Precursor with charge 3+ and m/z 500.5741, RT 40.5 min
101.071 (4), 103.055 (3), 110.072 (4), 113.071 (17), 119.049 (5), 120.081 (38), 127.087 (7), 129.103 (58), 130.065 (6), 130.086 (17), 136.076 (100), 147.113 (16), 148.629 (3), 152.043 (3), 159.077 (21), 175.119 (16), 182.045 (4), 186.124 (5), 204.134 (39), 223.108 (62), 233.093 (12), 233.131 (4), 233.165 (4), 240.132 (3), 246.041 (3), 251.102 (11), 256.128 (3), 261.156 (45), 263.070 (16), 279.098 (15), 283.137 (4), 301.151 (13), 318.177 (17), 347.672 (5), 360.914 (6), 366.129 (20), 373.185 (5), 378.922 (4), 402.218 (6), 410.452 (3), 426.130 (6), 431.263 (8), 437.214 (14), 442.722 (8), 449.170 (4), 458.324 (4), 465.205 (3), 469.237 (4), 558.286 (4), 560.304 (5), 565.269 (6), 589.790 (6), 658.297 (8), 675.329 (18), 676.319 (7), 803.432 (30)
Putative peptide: ASYDM[Oxidation]IKDELNGK (99%)
Formula: C63H102N16O24S
Matched intensity: 52%
Cleavages seen: 9 of 12
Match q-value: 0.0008
Protein: ABC transporter substrate-binding protein PnrA-like domain-containing protein (HMPREF9195_00118, A0AA87THL6)
Protein positions: 295-307
Precursor neutral mass: 1498.700 Da
Fragment ions:
129.103 → y1-H2O
130.086 → y1-NH3
136.076 → immonium Y
147.113 → y1
159.077 → b2
186.124 → y2-H2O
204.134 → y2
301.151 → y3-NH3
318.177 → y3
366.129 → int. SYD
402.218 → y7++
426.130 → int. YDM[Oxidation]
431.263 → y4
560.304 → y5
589.790 → y10++
658.297 → y6-NH3
675.329 → y6
803.432 → y7

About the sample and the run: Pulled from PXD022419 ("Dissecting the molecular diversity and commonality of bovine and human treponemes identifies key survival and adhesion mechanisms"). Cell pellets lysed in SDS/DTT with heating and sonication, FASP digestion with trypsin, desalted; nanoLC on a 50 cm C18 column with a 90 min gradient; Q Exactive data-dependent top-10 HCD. The sample: material: cell pellet. Protease for the digest: trypsin. Acquired on Q Exactive.